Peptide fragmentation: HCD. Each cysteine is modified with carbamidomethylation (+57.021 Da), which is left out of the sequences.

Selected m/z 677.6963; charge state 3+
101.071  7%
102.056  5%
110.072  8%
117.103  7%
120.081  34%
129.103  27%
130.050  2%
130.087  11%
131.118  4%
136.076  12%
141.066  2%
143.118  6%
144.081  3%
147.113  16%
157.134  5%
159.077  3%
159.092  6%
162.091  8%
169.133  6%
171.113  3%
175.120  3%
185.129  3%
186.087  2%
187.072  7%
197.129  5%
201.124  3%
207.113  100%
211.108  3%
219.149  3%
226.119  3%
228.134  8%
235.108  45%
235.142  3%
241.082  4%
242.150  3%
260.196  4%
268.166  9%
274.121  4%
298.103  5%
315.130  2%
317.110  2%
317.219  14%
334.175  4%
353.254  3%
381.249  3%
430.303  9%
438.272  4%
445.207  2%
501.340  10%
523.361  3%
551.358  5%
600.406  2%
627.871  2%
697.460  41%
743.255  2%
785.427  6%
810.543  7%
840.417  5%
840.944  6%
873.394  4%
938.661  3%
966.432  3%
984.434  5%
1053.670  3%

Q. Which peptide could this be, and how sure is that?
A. SFVQGEESNDKIPVALGLK, probability 0.99

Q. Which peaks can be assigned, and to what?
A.
147.113	y1+
260.196	y2+
317.219	y3+
430.303	y4+
501.340	y5+
600.406	y6+
697.460	y7+
810.543	y8+
1053.670	y10+
627.871	y12++
785.427	y15++
235.108	b2+
334.175	b3+
129.103	y1-H2O+
130.087	y1-NH3+
840.944	y16-NH3++
445.207	b4-NH3+
207.113	a2+
143.118	internal VA-CO
157.134	internal AL-CO
159.077	internal GE-CO
169.133	internal PV-CO
171.113	internal VA
185.129	internal AL
186.087	internal QG
187.072	internal GE
197.129	internal PV
228.134	internal VQ
242.150	internal ALG
268.166	internal PVA
315.130	internal QGE
317.110	internal SND
381.249	internal IPVA
438.272	internal PVALG
551.358	internal PVALGL
101.071	immonium Q
102.056	immonium E
120.081	immonium F